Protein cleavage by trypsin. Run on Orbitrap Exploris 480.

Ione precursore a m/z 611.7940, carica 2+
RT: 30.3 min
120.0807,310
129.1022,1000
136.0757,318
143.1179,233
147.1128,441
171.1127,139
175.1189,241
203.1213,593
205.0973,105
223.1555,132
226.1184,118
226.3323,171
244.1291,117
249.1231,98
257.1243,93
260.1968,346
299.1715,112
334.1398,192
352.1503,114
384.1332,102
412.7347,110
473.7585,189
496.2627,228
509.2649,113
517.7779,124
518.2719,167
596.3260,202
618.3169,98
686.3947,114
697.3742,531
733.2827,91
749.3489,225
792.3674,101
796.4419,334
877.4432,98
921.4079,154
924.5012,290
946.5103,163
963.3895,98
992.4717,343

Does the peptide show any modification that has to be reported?
No, there is none to report.

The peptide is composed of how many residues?
The peptide has 10 residues.

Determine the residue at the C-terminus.
Residue: lysine (K).

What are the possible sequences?
MVDKMDQDLK [99%]

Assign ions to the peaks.
y1 147.1128
y2 260.1968
y6 749.3489
y7 877.4432
y8 992.4717
b8 963.3895
y1-H2O 129.1022
a2 203.1213
Likely interfering peptide: GLQQVTGHGGLR, 2+, precursor 611.84. Ions: b2 171.1127, y1 175.1189, b3 299.1715, y6 596.3260, y7 697.3742, y8 796.4419, y9 924.5012